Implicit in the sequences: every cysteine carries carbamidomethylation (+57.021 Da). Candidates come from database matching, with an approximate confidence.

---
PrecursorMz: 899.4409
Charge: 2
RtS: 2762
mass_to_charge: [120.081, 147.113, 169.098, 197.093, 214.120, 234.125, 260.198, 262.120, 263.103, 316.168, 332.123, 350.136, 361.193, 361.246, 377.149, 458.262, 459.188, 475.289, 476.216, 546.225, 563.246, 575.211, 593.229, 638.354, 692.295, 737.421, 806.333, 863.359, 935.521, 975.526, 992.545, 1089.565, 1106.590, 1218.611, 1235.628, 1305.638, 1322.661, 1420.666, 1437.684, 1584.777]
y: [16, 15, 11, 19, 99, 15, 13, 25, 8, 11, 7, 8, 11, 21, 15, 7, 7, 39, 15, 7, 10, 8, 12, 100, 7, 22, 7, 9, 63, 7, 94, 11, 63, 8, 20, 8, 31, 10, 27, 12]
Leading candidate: VNFDSENGPTVYNTLK
Probability correct: 99%
Error: +5.1 ppm
Backbone bonds with an ion: 13 of 15
Observed mass: 1796.867 Da
Ions assigned: 120.08 = Imm-F, 147.11 = y1, 197.09 = b2-NH3, 214.12 = b2, 234.13 = int(NF-CO), 260.20 = y2, 262.12 = int(NF), 263.10 = int(FD), 332.12 = int(FDS-H2O), 350.14 = int(FDS), 361.19 = b3, 361.25 = y3, 377.15 = int(NFD), 458.26 = y4-NH3, 459.19 = b4-NH3, 475.29 = y4, 476.22 = b4, 546.23 = b5-NH3, 563.25 = b5, 638.35 = y5, 692.30 = b6, 737.42 = y6, 806.33 = b7, 863.36 = b8, 935.52 = y8, 975.53 = y9-NH3, 992.55 = y9, 1089.57 = y10-NH3, 1106.59 = y10, 1218.61 = y11-NH3, 1235.63 = y11, 1305.64 = y12-NH3, 1322.66 = y12, 1420.67 = y13-NH3, 1437.68 = y13, 1584.78 = y14

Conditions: The sample was prepared from Homo sapiens. Cleavage enzyme: trypsin. The method of fragmentation was HCD.